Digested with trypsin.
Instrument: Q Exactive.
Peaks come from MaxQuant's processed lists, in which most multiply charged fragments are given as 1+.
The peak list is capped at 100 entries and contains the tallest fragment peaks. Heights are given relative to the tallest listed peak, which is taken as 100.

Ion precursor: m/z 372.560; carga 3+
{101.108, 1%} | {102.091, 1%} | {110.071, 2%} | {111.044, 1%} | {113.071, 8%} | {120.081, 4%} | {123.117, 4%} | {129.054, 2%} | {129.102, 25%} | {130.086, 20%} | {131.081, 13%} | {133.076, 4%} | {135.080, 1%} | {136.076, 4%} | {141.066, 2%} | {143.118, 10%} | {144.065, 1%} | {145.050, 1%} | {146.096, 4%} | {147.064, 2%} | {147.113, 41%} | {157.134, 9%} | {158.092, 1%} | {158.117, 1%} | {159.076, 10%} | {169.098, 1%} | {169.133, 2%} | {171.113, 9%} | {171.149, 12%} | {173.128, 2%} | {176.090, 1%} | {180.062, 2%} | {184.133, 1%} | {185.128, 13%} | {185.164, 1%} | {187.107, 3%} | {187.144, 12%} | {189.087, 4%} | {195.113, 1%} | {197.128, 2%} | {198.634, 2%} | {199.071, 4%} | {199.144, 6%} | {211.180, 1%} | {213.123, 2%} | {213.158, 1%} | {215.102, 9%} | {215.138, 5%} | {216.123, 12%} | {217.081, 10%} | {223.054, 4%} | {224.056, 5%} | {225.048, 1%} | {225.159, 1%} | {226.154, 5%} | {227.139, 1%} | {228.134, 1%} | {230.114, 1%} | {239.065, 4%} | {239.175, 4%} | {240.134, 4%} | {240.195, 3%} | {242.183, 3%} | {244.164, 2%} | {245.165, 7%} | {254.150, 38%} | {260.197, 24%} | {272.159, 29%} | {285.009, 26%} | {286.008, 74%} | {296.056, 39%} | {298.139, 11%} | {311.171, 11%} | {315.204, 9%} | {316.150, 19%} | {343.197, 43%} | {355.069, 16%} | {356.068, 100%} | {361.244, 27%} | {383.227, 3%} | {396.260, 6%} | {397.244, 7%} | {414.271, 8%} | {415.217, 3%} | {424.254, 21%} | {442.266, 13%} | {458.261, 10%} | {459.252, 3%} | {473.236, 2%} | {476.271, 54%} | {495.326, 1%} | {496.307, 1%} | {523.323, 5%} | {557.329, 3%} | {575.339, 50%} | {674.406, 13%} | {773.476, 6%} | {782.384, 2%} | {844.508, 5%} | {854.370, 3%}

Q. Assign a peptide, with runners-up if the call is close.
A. GTIAVVVDTLK [very high, 99%]

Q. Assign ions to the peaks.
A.
| m/z | ion |
|---|---|
| 147.113 | y1 |
| 260.197 | y2 |
| 361.244 | y3 |
| 476.271 | y4 |
| 575.339 | y5 |
| 674.406 | y6 |
| 773.476 | y7 |
| 844.508 | y8 |
| 159.076 | b2 |
| 272.159 | b3 |
| 343.197 | b4 |
| 442.266 | b5 |
| 129.102 | y1-18 |
| 130.086 | y1-17 |
| 458.261 | y4-18 |
| 557.329 | y5-18 |
| 141.066 | b2-18 |
| 254.150 | b3-18 |
| 424.254 | b5-18 |
| 523.323 | b6-18 |
| 131.081 | a2 |
| 244.164 | a3 |
| 315.204 | a4 |
| 414.271 | a5 |
| 143.118 | internal AV-28 |
| 157.134 | internal IA-28 |
| 171.113 | internal AV |
| 171.149 | internal VV-28 |
| 185.128 | internal IA |
| 187.107 | internal VD-28 |
| 187.144 | internal TI-28 |
| 189.087 | internal DT-28 |
| 197.128 | internal TI-18 |
| 199.071 | internal DT-18 |
| 199.144 | internal VV |
| 215.102 | internal VD |
| 215.138 | internal TI |
| 217.081 | internal DT |
| 298.139 | internal VDT-18 |
| 316.150 | internal VDT |
| 415.217 | internal VVDT |
| 101.108 | immonium K |

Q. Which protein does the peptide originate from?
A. Apolipoprotein C-II (apoc2, E9QEQ1), residues 32 to 42.

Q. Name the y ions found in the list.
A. y1, y2, y3, y4, y5, y6, y7 and y8.

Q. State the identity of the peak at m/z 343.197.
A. The peak at m/z 343.197 comes from b4, that is, the first 4 residues (GTIA), charge 1+.

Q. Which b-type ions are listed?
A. b2, b3, b4 and b5.